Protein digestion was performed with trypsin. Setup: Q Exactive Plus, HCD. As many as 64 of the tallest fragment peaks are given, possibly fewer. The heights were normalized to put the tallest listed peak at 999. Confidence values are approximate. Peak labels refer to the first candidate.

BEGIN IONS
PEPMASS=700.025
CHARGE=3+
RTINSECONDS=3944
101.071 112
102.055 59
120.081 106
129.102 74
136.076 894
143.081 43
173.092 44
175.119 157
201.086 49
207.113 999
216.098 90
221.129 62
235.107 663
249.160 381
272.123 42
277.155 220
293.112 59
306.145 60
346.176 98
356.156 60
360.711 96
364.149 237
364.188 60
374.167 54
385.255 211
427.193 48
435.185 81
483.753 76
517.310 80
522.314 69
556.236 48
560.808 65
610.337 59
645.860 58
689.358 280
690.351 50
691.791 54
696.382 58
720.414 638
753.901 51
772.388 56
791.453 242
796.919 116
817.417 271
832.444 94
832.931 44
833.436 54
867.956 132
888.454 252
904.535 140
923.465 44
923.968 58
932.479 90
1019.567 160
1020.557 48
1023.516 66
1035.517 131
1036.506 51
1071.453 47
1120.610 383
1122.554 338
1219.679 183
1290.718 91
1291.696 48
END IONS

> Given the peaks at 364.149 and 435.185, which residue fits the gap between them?
Peak-to-peak difference 71.036; matches alanine (A), residue mass 71.037.

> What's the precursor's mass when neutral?
Neutral mass = 3 × (m/z − 1.00728) = 2097.053 Da.

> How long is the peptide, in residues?
20 amino acid residues.

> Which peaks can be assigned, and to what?
y(1)	175.12
y(3)	385.26
y(4)	522.31
y(6)	720.41
y(6)++	360.71
y(7)	791.45
y(8)	904.54
y(9)	1019.57
y(10)	1120.61
y(10)++	560.81
y(11)	1219.68
y(11)++	610.34
y(12)	1290.72
y(12)++	645.86
y(13)++	696.38
y(15)++	796.92
y(16)++	832.44
y(17)++	867.96
y(18)++	932.48
b(2)	235.11
b(3)	364.15
b(4)	435.19
y(18)-H2O++	923.47
y(18)-NH3++	923.97
a(2)	207.11
internal AA	143.08
internal TA	173.09
internal Q(+0.98)A	201.09
internal NT	216.10
internal Q(+0.98)AA	272.12
internal YQ(+0.98)	293.11
internal ASNT	374.17
immonium Y	136.08

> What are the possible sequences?
AYQ(+0.98)AASNTAVTDLAPTHPIR
P(correct): 99%

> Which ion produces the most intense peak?
m/z 207.113 is due to a(2), that is, the first 2 residues (AY), charge 1+, minus CO.